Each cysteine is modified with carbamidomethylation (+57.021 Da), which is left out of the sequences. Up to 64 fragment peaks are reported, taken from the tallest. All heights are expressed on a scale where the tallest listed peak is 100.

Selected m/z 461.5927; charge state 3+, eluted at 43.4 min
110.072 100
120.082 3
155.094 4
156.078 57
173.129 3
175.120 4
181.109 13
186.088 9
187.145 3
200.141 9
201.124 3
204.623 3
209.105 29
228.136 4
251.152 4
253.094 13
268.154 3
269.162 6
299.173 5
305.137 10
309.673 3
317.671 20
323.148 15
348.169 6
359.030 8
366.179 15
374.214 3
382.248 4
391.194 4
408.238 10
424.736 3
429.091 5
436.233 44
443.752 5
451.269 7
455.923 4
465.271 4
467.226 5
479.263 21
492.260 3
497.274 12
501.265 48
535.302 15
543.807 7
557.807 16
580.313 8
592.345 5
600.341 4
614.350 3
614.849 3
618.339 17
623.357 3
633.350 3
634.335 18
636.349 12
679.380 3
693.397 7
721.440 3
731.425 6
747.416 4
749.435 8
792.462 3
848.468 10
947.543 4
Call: HANIVTLHDIIH
Confidence: tentative
Other possibilities: HANIVTLHDLIH - tentative
I/L variants: identical fragment masses.
Precursor neutral mass: 1381.756 Da
Fragment matches for the first candidate:
110.072 100 immonium H
120.082 3 ?
155.094 4 ?
156.078 57 y1
173.129 3 internal VT-CO
175.120 4 ?
181.109 13 a2
186.088 9 internal AN
187.145 3 ?
200.141 9 internal NI-CO
201.124 3 internal VT
204.623 3 ?
209.105 29 b2
228.136 4 internal NI
251.152 4 y2-H2O
253.094 13 internal HD
268.154 3 b5++
269.162 6 y2
299.173 5 internal ANI
305.137 10 b3-H2O
309.673 3 b6-H2O++
317.671 20 y5++
323.148 15 b3
348.169 6 ?
359.030 8 ?
366.179 15 internal LHD
374.214 3 y6++
382.248 4 y3
391.194 4 ?
408.238 10 a4
424.736 3 y7++
429.091 5 ?
436.233 44 b4
443.752 5 b8++
451.269 7 internal VTLH
455.923 4 ?
465.271 4 y8-H2O++
467.226 5 internal TLHD
479.263 21 y4-H2O
492.260 3 b9-H2O++
497.274 12 y4
501.265 48 b9++
535.302 15 b5
543.807 7 ?
557.807 16 b10++
580.313 8 ?
592.345 5 ?
600.341 4 ?
614.350 3 b11++
614.849 3 b11++ iso1
618.339 17 b6-H2O
623.357 3 y11++
633.350 3 ?
634.335 18 y5
636.349 12 b6
679.380 3 ?
693.397 7 ?
721.440 3 a7
731.425 6 b7-H2O
747.416 4 y6
749.435 8 b7
792.462 3 ?
848.468 10 y7
947.543 4 y8

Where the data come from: Species of origin: Homo sapiens. Acquired with HCD fragmentation.